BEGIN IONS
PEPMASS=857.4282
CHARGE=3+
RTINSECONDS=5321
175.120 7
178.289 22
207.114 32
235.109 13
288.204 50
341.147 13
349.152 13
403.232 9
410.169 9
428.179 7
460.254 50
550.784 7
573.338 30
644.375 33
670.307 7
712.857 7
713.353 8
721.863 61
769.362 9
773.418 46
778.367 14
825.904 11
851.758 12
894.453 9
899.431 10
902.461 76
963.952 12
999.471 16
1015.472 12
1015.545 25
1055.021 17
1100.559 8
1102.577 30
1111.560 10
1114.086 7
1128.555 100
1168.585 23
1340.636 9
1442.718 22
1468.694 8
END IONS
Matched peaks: 175.120 y1 | 207.114 a2 | 235.109 b2 | 288.204 y2 | 341.147 internal PDQ | 349.152 b3 | 403.232 y3 | 428.179 internal PDQS | 460.254 y4 | 573.338 y5 | 644.375 y6 | 670.307 internal PDQSLE | 712.857 y13-18^2+ | 713.353 y13-17^2+ | 721.863 y13^2+ | 769.362 b14-18^2+ | 773.418 y7 | 778.367 b14^2+ | 825.904 b15-18^2+ | 851.758 precursor-17^3+ | 899.431 b16^2+ | 902.461 y8 | 963.952 b17^2+ | 999.471 b18^2+ | 1015.472 b9 | 1015.545 y9 | 1055.021 y19^2+ | 1100.559 a10 | 1102.577 y10 | 1111.560 y20^2+ | 1128.555 b10 | 1168.585 y21^2+ | 1340.636 b12 | 1442.718 y13 | 1468.694 b13
Candidate peptides:
1. SFNLDLMHGLPDQSLEEALGDLR	confident
Calculated mass: 2569.2483 Da
Precursor error: +5.6 ppm
Matched intensity: 94%
Bond coverage: 16 of 22
Taxon: Escherichia coli
Order not fixed by the main ion series: S1-F2, D5-G9, P11-D12

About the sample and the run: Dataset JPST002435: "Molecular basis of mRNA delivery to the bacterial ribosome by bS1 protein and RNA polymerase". The analysed material came from Escherichia coli. Sample conditions: fraction: peptide SEC fraction 7. For digestion, trypsin was used. The peptide ions were fragmented by HCD; the mass spectrometer was Orbitrap Fusion Lumos.